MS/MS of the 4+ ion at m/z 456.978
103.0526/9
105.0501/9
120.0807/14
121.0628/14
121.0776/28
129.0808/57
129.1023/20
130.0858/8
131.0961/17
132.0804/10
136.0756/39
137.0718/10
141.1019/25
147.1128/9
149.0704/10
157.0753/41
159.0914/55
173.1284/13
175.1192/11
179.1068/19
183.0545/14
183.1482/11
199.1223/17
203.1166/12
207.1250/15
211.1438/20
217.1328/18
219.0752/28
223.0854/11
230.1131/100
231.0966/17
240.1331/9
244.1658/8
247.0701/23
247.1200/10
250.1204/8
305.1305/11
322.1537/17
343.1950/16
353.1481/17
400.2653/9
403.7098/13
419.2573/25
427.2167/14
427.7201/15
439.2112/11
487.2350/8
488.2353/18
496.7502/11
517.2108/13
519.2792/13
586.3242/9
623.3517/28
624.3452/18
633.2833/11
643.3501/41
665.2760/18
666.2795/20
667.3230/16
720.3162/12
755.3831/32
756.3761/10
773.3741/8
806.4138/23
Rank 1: SKSAGSDSIWYGADRPK
Chance of being right: 0.99
Other contenders: nothing close
Mods: none | Elemental formula: C79H121N23O27 | Bonds covered: 9 of 16 | Observed mass: 1823.883 Da | Termini: one end was not made by the enzyme | Residues the ladder does not order: S1-D7, A13-D14
Explained peaks:
  159.0914 W immonium
  643.3501 y(6)
  136.0756 Y immonium
  806.4138 y(7)
  129.1023 y(1)-H2O
  488.2353 y(8)-NH3++
  403.7098 y(7)++
  720.3162 b(8)
  633.2833 b(7)
  496.7502 y(8)++
  400.2653 y(3)
  147.1128 y(1)
  586.3242 y(5)
  244.1658 y(2)
  130.0858 y(1)-NH3

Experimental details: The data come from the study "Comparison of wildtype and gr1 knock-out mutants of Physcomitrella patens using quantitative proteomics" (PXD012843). Origin (species): Physcomitrium patens. Experimental condition: material: protonema; treatment: low light; mixed genotypes: wild type background (plastid roGFP2 sensor line) and gr1 knockout. The peptides come from proteins digested with trypsin. MS instrument: Q Exactive | fragmentation: HCD.